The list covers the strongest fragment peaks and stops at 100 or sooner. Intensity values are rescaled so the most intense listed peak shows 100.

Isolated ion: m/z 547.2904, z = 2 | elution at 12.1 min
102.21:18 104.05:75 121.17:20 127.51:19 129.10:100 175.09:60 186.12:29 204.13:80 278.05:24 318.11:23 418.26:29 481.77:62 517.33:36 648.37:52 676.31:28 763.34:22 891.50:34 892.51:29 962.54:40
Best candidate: MADKMVTLGK
Est. probability: 0.99
Not ruled out: none
Elemental formula: C46H84N12O14S2
Error: -0.8 ppm
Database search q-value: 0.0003
Protein: Large ribosomal subunit protein bL17 (rplQ, A0A4P9C891)
Fragment annotation: {"104.05": "imm. M", "129.10": "y1-18", "175.09": "a2", "186.12": "y2-18", "204.13": "y2", "318.11": "b3", "418.26": "y4", "481.77": "y9(2+)", "517.33": "y5", "648.37": "y6", "676.31": "b6", "891.50": "y8", "962.54": "y9"}

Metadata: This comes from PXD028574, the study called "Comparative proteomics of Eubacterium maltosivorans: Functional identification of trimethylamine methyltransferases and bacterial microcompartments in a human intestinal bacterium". The analysed material came from Eubacterium maltosivorans. Recorded for this sample: material: cells; medium: basal medium with 2.5 g/L peptone and 2.5 g/L yeast extract; treatment: carnitine; dose: 20 mM; time: late exponential phase. The proteins were cleaved with trypsin. Note that the data were acquired on Orbitrap Exploris 480 with HCD fragmentation.